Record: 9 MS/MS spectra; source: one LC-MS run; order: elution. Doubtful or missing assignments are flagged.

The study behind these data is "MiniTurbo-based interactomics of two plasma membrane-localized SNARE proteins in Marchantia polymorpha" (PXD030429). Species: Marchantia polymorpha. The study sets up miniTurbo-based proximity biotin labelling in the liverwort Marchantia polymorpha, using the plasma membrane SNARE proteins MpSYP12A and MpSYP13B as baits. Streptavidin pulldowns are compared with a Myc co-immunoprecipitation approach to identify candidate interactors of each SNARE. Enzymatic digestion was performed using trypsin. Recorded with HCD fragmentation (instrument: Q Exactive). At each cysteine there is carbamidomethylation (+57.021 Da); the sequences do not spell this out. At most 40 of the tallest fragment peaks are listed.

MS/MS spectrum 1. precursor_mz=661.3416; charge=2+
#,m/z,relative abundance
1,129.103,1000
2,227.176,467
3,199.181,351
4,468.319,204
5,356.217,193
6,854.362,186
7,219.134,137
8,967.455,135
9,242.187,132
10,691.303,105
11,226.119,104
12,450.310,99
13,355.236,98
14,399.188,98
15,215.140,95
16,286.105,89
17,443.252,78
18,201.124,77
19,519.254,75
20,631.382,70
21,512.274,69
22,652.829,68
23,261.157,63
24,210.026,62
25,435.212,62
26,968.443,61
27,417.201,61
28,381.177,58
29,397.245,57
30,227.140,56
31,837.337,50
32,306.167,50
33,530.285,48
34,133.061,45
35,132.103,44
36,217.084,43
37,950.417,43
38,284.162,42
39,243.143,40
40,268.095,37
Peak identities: nothing assigned
Call: no peptide assigned

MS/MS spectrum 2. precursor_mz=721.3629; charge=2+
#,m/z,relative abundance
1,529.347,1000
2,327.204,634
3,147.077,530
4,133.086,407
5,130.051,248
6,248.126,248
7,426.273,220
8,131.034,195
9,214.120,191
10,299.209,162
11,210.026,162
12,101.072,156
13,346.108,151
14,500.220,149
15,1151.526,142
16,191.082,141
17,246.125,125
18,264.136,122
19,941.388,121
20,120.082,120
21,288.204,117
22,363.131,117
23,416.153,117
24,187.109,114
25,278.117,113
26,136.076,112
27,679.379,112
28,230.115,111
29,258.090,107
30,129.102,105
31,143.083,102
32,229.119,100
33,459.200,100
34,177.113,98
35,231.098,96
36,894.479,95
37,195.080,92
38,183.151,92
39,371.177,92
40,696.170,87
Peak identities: nothing assigned
Call: no peptide assigned

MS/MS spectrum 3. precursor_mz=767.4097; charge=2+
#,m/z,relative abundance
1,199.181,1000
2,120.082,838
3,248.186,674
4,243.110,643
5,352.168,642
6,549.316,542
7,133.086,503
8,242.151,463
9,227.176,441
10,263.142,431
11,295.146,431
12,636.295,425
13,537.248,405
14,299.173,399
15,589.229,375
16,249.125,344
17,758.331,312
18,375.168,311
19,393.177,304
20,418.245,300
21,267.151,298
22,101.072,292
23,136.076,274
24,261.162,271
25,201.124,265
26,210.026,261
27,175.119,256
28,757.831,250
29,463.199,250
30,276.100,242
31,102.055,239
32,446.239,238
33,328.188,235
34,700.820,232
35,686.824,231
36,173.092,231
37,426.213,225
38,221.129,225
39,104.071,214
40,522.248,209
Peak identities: nothing assigned
Call: unassigned

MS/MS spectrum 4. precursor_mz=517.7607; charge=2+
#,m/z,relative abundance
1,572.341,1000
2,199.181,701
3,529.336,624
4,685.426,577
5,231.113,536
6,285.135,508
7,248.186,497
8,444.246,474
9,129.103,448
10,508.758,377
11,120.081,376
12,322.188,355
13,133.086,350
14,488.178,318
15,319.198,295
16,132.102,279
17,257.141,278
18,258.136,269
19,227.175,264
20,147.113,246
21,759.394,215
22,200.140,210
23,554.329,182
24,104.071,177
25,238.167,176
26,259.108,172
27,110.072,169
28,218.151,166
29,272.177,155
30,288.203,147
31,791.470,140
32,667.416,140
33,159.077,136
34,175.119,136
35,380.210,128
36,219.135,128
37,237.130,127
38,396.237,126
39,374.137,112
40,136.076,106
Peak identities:
F immonium	120.081
y1-H2O	129.103
y1	147.113
y2-H2O	200.140
y2	218.151
b2-NH3	259.108
y3	319.198
b3-NH3	374.137
b4-H2O	488.178
prec-H2O++	508.758
y5	529.336
y7	759.394
Call: QFDDPLTAK (very likely, 95%)

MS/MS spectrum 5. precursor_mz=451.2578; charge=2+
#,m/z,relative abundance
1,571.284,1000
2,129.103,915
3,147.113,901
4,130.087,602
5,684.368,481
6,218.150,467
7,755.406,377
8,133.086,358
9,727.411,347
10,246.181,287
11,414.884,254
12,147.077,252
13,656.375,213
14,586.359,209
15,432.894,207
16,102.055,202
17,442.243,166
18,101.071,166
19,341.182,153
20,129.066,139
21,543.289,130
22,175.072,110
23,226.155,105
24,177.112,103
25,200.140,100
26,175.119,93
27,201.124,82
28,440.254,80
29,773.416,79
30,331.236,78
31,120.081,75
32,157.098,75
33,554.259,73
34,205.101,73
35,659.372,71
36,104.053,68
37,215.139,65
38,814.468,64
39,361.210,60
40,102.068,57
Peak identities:
E immonium	102.055
y1-H2O	129.103
y1-NH3	130.087
y1	147.113
internal VG	157.098
y2-H2O	200.140
y2-NH3	201.124
y2	218.150
y3	331.236
b4	442.243
a5	543.289
b5-NH3	554.259
b5	571.284
a6	656.375
b6	684.368
a7	727.411
b7	755.406
Call: RVGEEIAK (likely, 80%); other (long shot, 20%)

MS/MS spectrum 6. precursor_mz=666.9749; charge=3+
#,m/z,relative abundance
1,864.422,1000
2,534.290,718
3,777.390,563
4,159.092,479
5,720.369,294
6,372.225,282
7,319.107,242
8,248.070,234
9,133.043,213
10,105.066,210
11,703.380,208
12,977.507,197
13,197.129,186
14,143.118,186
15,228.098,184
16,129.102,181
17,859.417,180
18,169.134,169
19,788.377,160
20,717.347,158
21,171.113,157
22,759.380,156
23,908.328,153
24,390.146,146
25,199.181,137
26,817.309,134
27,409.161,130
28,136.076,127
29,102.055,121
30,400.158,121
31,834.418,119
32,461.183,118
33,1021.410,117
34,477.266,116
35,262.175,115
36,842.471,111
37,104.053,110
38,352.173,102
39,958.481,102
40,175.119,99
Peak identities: nothing assigned
Call: unknown
A peptide near this m/z would explain some peaks: AIKGSNVATPVVAASEEPAGK, charge 3, m/z 666.03; its peaks: y4 372.225, y8 788.377, b9 842.471, y9 859.417, y10 958.481

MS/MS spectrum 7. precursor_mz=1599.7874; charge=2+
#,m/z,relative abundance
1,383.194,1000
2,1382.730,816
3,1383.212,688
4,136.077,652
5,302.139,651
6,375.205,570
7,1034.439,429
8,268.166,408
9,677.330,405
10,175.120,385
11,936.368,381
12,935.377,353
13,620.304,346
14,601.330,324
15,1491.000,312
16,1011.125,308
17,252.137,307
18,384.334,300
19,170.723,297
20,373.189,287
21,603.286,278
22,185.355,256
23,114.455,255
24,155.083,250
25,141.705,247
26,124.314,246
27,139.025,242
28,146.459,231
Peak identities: nothing assigned
Call: no confident match

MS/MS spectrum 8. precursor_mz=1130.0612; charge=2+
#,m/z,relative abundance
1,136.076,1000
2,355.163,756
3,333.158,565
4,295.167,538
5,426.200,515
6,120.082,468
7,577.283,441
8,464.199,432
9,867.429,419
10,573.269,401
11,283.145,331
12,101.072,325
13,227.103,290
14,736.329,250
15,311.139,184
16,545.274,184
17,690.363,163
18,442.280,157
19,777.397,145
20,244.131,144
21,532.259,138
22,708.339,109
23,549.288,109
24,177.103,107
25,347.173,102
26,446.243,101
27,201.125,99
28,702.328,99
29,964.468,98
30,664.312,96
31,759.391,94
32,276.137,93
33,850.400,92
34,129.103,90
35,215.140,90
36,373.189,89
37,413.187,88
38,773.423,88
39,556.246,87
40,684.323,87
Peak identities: nothing assigned
Call: none found

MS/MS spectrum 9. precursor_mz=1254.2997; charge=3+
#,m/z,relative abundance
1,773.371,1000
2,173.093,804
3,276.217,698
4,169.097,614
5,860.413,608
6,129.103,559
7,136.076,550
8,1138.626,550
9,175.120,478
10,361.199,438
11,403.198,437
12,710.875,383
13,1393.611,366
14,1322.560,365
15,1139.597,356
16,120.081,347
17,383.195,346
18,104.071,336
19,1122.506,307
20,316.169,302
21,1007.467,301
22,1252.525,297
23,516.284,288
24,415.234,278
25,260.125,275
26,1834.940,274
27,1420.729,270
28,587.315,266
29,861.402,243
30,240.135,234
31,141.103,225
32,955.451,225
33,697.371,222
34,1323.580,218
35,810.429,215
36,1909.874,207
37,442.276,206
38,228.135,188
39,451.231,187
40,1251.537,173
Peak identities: nothing assigned
Call: unassigned